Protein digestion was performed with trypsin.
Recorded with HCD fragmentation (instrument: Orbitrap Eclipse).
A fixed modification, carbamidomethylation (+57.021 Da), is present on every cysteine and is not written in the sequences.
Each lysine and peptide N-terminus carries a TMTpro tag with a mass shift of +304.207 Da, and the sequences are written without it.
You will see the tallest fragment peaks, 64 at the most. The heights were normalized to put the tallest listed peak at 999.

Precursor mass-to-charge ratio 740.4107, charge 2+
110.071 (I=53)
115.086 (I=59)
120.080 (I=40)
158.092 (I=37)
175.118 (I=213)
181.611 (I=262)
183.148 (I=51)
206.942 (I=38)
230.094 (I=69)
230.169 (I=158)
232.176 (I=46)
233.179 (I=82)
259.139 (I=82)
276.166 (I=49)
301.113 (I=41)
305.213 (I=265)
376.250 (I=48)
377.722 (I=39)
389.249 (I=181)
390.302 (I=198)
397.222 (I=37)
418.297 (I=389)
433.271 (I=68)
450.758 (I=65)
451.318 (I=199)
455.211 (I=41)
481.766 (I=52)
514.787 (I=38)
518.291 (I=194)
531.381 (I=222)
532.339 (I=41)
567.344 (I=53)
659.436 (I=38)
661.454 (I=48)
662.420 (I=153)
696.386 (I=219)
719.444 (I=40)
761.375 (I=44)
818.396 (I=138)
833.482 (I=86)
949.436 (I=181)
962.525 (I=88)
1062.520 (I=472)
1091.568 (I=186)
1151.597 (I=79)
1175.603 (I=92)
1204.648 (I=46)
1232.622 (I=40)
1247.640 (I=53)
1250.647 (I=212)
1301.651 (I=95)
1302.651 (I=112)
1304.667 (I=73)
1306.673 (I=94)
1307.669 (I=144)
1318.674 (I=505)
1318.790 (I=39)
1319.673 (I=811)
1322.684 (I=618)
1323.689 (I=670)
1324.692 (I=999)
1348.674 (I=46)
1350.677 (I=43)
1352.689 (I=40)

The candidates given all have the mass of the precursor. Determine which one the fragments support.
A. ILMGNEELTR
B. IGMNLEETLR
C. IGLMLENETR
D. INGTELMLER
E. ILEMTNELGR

It is A, ILMGNEELTR. b and y ion matches: 16 for A, 8 for B, 7 for C, 4 for D and 5 for E.

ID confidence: almost certain, 99%
Ion assignments:
y1: 175.118
y2: 276.166
y3: 389.249
y4: 518.291
y6: 761.375
y7: 818.396
y8: 949.436
y9: 1062.520
b1: 418.297
b2: 531.381
b3: 662.420
b4: 719.444
b5: 833.482
b6: 962.525
b7: 1091.568
b8: 1204.648
y1-17: 158.092
y2-17: 259.139
a1: 390.302
internal GNE: 301.113
intact tag: 305.213